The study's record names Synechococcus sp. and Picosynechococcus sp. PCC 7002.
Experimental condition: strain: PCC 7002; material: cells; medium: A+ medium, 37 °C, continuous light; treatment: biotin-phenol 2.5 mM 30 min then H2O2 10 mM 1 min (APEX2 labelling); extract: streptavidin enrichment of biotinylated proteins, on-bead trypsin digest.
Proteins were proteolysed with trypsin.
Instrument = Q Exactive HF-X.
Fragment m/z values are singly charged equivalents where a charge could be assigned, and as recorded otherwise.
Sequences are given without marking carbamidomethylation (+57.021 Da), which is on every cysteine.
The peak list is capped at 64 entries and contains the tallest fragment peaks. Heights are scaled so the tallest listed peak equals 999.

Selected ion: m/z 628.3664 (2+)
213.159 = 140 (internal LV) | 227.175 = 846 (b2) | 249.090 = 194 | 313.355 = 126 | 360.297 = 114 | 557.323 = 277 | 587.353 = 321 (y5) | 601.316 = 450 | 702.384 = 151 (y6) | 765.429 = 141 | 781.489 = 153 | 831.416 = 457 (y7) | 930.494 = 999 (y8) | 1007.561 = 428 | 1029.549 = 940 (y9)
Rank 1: ILVVEDEAVIR, firm
Mods: none; Monoisotopic mass: 1254.7184 Da; Mass error: -0.1 ppm; Share of listed intensity explained: 67%; Bond coverage: 5 of 10; Source protein: Probable transcriptional regulatory protein SYNPCC7002_A0851 (SYNPCC7002_A0851, P32040); Position in protein: 21-31; Observed mass: 1254.718 Da; Residues the ladder does not order: E7-R11